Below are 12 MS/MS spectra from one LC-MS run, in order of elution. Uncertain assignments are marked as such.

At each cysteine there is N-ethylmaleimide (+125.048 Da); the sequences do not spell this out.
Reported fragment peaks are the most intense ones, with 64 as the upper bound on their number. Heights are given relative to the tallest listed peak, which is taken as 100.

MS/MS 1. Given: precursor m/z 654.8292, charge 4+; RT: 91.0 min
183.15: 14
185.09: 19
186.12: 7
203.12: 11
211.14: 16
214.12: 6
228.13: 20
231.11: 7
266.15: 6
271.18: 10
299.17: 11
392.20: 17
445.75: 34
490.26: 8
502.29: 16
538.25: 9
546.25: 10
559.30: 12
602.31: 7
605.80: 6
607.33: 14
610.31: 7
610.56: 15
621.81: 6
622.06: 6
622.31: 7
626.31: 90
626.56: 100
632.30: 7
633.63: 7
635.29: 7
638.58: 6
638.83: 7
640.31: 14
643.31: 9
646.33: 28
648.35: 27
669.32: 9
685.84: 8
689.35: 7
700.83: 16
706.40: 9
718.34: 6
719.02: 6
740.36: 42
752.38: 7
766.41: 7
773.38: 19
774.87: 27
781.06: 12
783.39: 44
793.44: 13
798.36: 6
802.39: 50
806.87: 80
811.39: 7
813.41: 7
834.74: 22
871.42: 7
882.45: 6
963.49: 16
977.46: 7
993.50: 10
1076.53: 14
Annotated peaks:
559.30 y6
646.33 y7 +S
783.39 y8 +H
392.20 y8²⁺
882.45 y9 +V
700.83 y14²⁺
806.87 y16²⁺ +PD
538.25 y16³⁺
669.32 y19³⁺ +QHK
740.36 y22³⁺ +GGV
773.38 y23³⁺ +V
802.39 y24³⁺ +S
834.74 y25³⁺ +P
626.31 y25⁴⁺
211.14 b2 +IP
502.29 b10²⁺
635.29 y12-NH3²⁺
774.87 y16-CH4SO²⁺
183.15 a2
638.58 precursor-CH4SO⁴⁺
214.12 internal-VGG
626.56 y25⁴⁺ 13C
638.83 precursor-CH4SO⁴⁺ 13C
Candidate: IPSVGGVQHKPDGGAM(+15.99)WVHSGNVGGR as its M+1 isotope
Assignment confidence: 0.75
Next best: IPSVGGVQHKPDGGAMW(+15.99)VHSGNVGGR as its M+1 isotope - 0.10
The peaks do not settle the modification site.
Protein match: Protein Gawky (gw, Q8SY33)

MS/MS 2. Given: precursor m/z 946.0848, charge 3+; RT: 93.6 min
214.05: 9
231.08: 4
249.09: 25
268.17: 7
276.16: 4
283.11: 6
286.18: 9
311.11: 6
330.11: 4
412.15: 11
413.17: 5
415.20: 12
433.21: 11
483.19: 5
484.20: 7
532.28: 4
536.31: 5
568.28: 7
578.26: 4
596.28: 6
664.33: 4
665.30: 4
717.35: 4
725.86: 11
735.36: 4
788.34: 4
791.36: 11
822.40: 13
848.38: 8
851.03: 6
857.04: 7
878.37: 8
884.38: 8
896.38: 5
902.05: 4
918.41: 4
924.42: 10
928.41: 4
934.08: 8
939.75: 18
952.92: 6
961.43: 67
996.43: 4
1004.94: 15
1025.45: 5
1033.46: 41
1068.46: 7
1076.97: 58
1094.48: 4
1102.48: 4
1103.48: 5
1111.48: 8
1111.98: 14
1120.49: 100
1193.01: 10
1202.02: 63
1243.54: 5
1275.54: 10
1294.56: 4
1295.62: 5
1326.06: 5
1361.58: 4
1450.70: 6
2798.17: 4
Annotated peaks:
276.16 y2 +EK
536.31 y4 +FL
1295.62 y11
791.36 y14²⁺ +GND
848.38 y15²⁺ +N
961.43 y17²⁺ +PE
1004.94 y18²⁺ +S
1033.46 y19²⁺ +G
1076.97 y20²⁺ +S
1120.49 y21²⁺ +S
1202.02 y22²⁺ +Y
1275.54 y23²⁺ +M(+15.99)
1326.06 y24²⁺ +T
884.38 y24³⁺
1361.58 y25²⁺ +A
286.18 b3 +LAT
433.21 b4 +M(+15.99)
596.28 b5 +Y
952.92 y17-NH3²⁺
996.43 y18-NH3²⁺
1068.46 y20-NH3²⁺
1111.48 y21-H2O²⁺
1111.98 y21-NH3²⁺
1193.01 y22-H2O²⁺
1243.54 y23-CH4SO²⁺
268.17 b3-H2O
415.20 b4-H2O
532.28 b5-CH4SO
578.26 b5-H2O
665.30 b6-H2O
896.38 b9-H2O
568.28 a5
924.42 precursor-CH4SO³⁺
939.75 precursor-H2O³⁺
231.08 internal-TM(+15.99)-H2O
249.09 internal-TM(+15.99)
283.11 internal-M(+15.99)Y-CO
311.11 internal-M(+15.99)Y
412.15 internal-TM(+15.99)Y
483.19 internal-ATM(+15.99)Y
Candidate: LATM(+15.99)YSSGSPENGNDSSENRGEFLEK as its M+1 isotope
Assignment confidence: 0.99
Modifications: oxidation on M4 | Protein match: E3 ubiquitin-protein ligase Ufd4 (Ufd4, Q9VL06)

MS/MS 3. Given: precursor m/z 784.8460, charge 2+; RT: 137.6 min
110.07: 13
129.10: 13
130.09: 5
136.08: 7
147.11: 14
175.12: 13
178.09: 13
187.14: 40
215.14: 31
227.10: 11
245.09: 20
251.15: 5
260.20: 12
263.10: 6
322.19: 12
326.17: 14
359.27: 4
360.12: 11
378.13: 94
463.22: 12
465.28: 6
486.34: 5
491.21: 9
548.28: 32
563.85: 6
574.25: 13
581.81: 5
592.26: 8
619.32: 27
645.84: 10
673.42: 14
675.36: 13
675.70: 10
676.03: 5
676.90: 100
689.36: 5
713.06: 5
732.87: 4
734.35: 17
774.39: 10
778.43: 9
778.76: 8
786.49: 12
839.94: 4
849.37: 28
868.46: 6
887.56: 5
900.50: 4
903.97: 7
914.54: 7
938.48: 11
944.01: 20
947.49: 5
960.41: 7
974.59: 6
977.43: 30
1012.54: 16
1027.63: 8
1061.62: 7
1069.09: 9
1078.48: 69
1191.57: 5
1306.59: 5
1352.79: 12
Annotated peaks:
175.12 y1 +R
322.19 y2 +F
548.28 y4 +PE
619.32 y5 +A
734.35 y6 +D
849.37 y7 +D
977.43 y8 +Q
1078.48 y9 +T
1191.57 y10 +I
1306.59 y11 +D
263.10 b2 +(+42.01)-YG
378.13 b3 +D
491.21 b4 +I
592.26 b5 +T
960.41 y8-NH3
245.09 b2-H2O
360.12 b3-H2O
574.25 b5-H2O
178.09 a1
463.22 a4
187.14 internal-IT-CO
215.14 internal-IT
227.10 internal-PE
136.08 imm(Y)
Candidate: (+42.01)-YGDITQDDAPEFR
Assignment confidence: 0.80

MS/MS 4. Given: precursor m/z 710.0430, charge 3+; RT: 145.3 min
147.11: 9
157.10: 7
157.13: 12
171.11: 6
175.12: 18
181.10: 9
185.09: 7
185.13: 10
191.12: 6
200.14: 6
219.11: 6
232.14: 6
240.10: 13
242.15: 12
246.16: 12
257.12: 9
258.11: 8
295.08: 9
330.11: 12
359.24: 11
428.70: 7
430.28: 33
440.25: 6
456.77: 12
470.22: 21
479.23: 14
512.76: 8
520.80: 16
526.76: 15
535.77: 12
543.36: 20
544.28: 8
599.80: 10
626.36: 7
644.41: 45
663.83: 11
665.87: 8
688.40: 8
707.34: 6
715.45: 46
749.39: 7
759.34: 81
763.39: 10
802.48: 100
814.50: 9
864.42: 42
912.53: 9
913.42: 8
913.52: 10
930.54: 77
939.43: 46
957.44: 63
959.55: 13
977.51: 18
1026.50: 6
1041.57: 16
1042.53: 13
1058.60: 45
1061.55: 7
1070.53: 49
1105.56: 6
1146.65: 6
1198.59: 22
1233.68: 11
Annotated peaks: none made
Candidate: no peptide assigned

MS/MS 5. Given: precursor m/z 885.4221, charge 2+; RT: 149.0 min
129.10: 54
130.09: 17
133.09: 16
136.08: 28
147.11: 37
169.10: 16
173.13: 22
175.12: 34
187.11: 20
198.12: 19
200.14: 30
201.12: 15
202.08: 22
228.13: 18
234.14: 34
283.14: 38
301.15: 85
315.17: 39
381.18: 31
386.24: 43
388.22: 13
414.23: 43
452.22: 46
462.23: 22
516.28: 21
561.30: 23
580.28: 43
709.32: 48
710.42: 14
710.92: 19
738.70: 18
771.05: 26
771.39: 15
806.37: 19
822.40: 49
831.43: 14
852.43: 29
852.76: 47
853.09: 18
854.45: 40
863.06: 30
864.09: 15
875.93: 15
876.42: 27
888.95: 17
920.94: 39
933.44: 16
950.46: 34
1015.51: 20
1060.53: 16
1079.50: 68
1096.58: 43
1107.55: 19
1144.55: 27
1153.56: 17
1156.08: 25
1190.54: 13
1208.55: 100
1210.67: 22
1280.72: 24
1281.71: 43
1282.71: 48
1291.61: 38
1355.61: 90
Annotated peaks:
147.11 y1 +K
234.14 y2 +S
381.18 y3 +M(+15.99)
452.22 y4 +A
580.28 y5 +Q
709.32 y6 +E
822.40 y7 +L
950.46 y8 +Q
1079.50 y9 +E
1208.55 y10 +E
1355.61 y11 +F
187.11 b2 +VS
301.15 b3 +N
414.23 b4 +L
561.30 b5 +F
1060.53 b9
129.10 y1-H2O
130.09 y1-NH3
388.22 y4-CH4SO
516.28 y5-CH4SO
933.44 y8-NH3
1015.51 y9-CH4SO
1144.55 y10-CH4SO
1190.54 y10-H2O
1291.61 y11-CH4SO
169.10 b2-H2O
283.14 b3-H2O
386.24 a4
876.42 precursor-NH3²⁺
200.14 internal-NL-CO
202.08 internal-SN
228.13 internal-NL
315.17 internal-SNL
462.23 internal-SNLF
Candidate: VSNLFEEQLEQAM(+15.99)SK as its M+1 isotope
Assignment confidence: 0.99
Modifications: oxidation on M13 | Protein match: Alanine--tRNA ligase, mitochondrial (AlaRS-m, Q9VRJ1)

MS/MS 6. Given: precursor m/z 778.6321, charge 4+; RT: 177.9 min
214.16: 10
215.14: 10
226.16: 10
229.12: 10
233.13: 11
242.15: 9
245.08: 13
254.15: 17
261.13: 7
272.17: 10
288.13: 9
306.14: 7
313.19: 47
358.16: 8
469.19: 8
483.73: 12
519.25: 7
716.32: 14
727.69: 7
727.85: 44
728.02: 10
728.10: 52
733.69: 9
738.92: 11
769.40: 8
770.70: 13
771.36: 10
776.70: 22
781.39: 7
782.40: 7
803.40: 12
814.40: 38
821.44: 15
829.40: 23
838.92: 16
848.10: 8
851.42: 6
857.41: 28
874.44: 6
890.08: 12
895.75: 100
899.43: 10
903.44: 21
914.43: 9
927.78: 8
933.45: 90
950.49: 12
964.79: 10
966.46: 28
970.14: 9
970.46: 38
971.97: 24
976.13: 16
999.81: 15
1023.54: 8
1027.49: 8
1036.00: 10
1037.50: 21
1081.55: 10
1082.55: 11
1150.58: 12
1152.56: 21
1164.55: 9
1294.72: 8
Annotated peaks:
716.32 y5
829.40 y6 +L
966.46 y7 +H
483.73 y7²⁺
1037.50 y8 +A
519.25 y8²⁺
1150.58 y9 +L
803.40 y13²⁺
838.92 y14²⁺ +A
903.44 y15²⁺ +E
971.97 y16²⁺ +H
1036.00 y17²⁺ +Q
733.69 y18³⁺ +Q
1164.55 y19²⁺ +E
776.70 y19³⁺
814.40 y20³⁺ +L
857.41 y21³⁺ +E
895.75 y22³⁺ +D
933.45 y23³⁺ +L
976.13 y24³⁺ +Q
999.81 y25³⁺ +A
313.19 b3 +LAQ
1027.49 y17-NH3²⁺
214.16 internal-QL-CO
229.12 internal-LD
242.15 internal-QL
245.08 internal-DE
358.16 internal-LDE
Candidate: LAQLDELEQQHEAAQQQLAHLCQNAR as its M+1 isotope
Assignment confidence: 0.99
Modifications: only the fixed ones | Protein match: Muscle-specific protein 300 kDa (Msp300, M9MRD1)

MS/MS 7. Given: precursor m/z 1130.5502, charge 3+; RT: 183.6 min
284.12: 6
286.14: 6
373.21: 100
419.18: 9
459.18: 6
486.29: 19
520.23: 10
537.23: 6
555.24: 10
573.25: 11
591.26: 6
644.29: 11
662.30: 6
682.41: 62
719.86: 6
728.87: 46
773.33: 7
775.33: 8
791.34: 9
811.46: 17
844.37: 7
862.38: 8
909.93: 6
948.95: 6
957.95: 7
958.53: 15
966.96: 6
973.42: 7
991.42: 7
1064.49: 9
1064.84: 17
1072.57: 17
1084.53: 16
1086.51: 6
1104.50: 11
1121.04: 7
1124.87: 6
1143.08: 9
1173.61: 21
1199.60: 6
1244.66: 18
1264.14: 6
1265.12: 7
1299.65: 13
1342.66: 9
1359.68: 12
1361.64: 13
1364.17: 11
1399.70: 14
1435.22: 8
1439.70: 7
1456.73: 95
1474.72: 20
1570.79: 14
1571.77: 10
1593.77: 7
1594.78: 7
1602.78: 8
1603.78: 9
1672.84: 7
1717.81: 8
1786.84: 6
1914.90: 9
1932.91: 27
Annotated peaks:
1143.08 y19²⁺
1199.60 y20²⁺ +L
1299.65 y22²⁺ +LS
1124.87 precursor-NH3³⁺
Candidate: YDDNGNLLSLTYRGNTIPM(+15.99)EYNAQDRIVK
Assignment confidence: 0.30

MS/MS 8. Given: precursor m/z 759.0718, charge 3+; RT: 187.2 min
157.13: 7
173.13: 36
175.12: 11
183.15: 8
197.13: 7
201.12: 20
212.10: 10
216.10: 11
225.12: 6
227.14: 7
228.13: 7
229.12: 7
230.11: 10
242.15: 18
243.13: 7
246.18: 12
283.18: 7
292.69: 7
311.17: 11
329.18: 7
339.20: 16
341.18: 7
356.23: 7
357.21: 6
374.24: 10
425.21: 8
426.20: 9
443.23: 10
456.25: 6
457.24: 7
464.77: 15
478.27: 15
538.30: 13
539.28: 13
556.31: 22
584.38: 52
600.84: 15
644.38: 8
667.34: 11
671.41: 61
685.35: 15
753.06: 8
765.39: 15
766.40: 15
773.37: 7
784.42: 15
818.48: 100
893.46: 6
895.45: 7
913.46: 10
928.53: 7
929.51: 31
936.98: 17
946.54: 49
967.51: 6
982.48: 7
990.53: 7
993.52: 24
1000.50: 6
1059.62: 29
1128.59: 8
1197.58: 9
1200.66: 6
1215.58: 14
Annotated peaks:
246.18 y2 +VK
374.24 y3 +Q
584.38 y5 +PL
292.69 y5²⁺
671.41 y6 +S
818.48 y7 +F
946.54 y8 +Q
1059.62 y9 +L
230.11 b3 +AGT
329.18 b4 +V
443.23 b5 +N
556.31 b6 +I
685.35 b7 +E
784.42 b8 +V
913.46 b9 +E
1000.50 b10 +S
1215.58 b12 +SQ
356.23 y3-H2O
357.21 y3-NH3
928.53 y8-H2O
929.51 y8-NH3
464.77 y8-H2O²⁺
212.10 b3-H2O
311.17 b4-H2O
425.21 b5-H2O
426.20 b5-NH3
538.30 b6-H2O
539.28 b6-NH3
667.34 b7-H2O
766.40 b8-H2O
895.45 b9-H2O
982.48 b10-H2O
1197.58 b12-H2O
753.06 precursor-NH3³⁺
173.13 internal-TV-CO
201.12 internal-TV
216.10 internal-SQ
225.12 internal-IE-H2O
228.13 internal-NI
229.12 internal-EV
242.15 internal-QL
243.13 internal-IE
339.20 internal-PLQ
456.25 internal-VNIE
457.24 internal-SQLQ
Candidate: AGTVNIEVESSQLQFSPLQVK as its M+1 isotope
Assignment confidence: 0.99
Modifications: none

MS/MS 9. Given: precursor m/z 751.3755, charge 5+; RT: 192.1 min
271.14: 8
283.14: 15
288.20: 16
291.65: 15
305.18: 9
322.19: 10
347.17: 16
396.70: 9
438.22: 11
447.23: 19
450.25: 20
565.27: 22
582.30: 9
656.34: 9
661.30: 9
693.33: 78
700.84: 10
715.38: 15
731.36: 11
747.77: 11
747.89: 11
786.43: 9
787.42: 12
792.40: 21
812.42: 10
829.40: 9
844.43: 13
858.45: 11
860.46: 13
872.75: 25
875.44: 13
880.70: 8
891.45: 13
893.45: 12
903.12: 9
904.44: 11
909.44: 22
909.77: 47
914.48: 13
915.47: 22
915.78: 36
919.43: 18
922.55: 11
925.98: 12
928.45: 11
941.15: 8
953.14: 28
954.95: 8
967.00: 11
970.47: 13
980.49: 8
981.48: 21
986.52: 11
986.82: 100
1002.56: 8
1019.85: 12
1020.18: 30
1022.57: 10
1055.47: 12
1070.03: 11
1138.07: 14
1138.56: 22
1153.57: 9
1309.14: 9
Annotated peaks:
1002.56 y8
747.89 y12²⁺
812.42 y13²⁺ +E
891.45 y15²⁺ +SA
1138.07 y19²⁺
872.75 y21³⁺ +CL
953.14 y23³⁺ +LQ
986.82 y24³⁺ +T
1019.85 y25³⁺ +V
322.19 b3 +HAL
450.25 b4 +Q
565.27 b5 +D
283.14 b5²⁺
693.33 b6 +Q
347.17 b6²⁺
792.40 b7 +V
396.70 b7²⁺
893.45 b8 +T
447.23 b8²⁺
928.45 b15²⁺
875.44 b8-H2O
438.22 b8-H2O²⁺
919.43 b15-H2O²⁺
1020.18 y25³⁺ 13C
1138.56 y19²⁺ 13C
Candidate: HALQDQVTLQCLHDQLSAEYESLNKDKEQLK as its M+3 isotope
Assignment confidence: 0.85
Modifications: only the fixed ones | Protein match: Girdin, isoform A (Girdin, Q9VZT7)

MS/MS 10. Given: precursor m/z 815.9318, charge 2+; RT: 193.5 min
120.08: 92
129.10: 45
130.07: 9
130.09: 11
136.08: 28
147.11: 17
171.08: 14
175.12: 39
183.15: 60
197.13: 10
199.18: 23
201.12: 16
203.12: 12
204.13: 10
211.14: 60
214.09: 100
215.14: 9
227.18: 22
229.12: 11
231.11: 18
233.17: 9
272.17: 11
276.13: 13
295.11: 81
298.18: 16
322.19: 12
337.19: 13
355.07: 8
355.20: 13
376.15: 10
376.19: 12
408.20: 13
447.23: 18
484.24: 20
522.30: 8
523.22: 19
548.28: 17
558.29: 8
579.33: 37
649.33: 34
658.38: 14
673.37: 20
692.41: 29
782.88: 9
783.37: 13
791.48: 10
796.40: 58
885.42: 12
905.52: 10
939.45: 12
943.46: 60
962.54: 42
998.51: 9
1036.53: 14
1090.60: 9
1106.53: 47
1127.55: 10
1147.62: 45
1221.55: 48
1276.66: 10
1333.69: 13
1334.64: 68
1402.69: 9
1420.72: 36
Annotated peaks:
175.12 y1 +R
322.19 y2 +F
522.30 y4 +SI
579.33 y5 +G
692.41 y6 +L
791.48 y7 +V
905.52 y8 +N
962.54 y9 +G
1090.60 y10 +Q
1147.62 y11 +G
1276.66 y12 +E
1333.69 y13 +G
1420.72 y14 +S
211.14 b2 +(+26.02)-LA
298.18 b3 +S
355.20 b4 +G
484.24 b5 +E
939.45 b10
337.19 b4-H2O
183.15 a2
120.08 imm(F)
Candidate: (+26.02)-LASGEGQGNVLGSIFR
Assignment confidence: 0.85
Modifications: an acetaldehyde adduct on the N-terminus | Mass error: +1.0 ppm | Protein match: E3 SUMO-protein ligase RanBP2 (Nup358, A0A0B4K7J2)

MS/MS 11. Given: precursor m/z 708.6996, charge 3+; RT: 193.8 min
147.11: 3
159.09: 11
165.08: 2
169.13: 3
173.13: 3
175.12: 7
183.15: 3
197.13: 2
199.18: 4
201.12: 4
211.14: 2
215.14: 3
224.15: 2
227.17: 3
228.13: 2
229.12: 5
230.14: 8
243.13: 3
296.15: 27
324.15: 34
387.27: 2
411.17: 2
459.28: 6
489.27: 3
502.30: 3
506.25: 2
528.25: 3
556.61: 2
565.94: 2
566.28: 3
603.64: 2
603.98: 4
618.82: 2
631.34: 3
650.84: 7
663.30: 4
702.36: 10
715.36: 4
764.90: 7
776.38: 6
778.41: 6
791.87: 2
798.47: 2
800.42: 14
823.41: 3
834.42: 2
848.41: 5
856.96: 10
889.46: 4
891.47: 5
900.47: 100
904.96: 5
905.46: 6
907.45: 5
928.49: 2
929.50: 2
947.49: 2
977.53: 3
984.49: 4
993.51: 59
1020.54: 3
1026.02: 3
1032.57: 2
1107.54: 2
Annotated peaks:
175.12 y1 +R
459.28 y3 +RQ
230.14 y3²⁺
650.84 y10²⁺
715.36 y11²⁺ +E
764.90 y12²⁺ +V
800.42 y13²⁺ +A
856.96 y14²⁺ +I
900.47 y15²⁺ +S
993.51 y16²⁺ +W
324.15 b2 +HW
411.17 b3 +S
823.41 b7
984.49 y8-NH3
891.47 y15-H2O²⁺
506.25 b4-H2O
296.15 a2
702.36 precursor-H2O³⁺
173.13 internal-SI-CO
201.12 internal-SI
215.14 internal-EL-CO
229.12 internal-VE
243.13 internal-EL
159.09 imm(W)
Candidate: HWSIAVEWLQGELDRQR as its M+1 isotope
Assignment confidence: 0.99
Modifications: none

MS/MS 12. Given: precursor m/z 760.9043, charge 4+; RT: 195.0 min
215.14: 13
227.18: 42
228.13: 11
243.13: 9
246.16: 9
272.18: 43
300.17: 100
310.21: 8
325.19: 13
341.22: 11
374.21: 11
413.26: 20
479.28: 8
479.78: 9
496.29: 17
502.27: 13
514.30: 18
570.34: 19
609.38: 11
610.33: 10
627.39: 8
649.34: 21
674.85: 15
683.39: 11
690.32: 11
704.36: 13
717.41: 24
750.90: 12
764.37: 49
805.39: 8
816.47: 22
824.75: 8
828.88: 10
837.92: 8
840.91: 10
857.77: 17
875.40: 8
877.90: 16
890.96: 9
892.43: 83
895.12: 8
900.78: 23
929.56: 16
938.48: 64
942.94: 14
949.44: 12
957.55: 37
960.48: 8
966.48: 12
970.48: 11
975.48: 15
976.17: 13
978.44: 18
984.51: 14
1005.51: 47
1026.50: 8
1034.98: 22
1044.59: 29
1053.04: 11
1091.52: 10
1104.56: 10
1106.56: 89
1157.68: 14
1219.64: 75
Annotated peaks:
246.16 y2 +AR
570.34 y5 +PNL
717.41 y6 +F
816.47 y7 +V
929.56 y8 +I
1044.59 y9 +D
1157.68 y10 +L
683.39 y12²⁺ +AH
984.51 y18²⁺
1053.04 y19²⁺ +H
824.75 y22³⁺ +TEH
857.77 y23³⁺ +V
900.78 y24³⁺ +E
938.48 y25³⁺ +L
976.17 y26³⁺ +L
227.18 b2 +IL
837.92 b15²⁺
704.36 b19³⁺
325.19 internal-PNL
Candidate: ILLEVTEHHGSEITDAHLDIVFPNLAR as its M+1 isotope
Assignment confidence: 0.99
Modifications: none | Protein match: CLIP-associating protein (chb, Q9NBD7)

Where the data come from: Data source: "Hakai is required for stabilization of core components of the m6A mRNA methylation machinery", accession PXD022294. Sample species: Drosophila melanogaster. Conditions of this sample: strain: S2R+; material: cells; genotype: control knockdown (lacZ dsRNA). Cleavage enzyme: trypsin. How were the spectra acquired? On Q Exactive Plus, using HCD.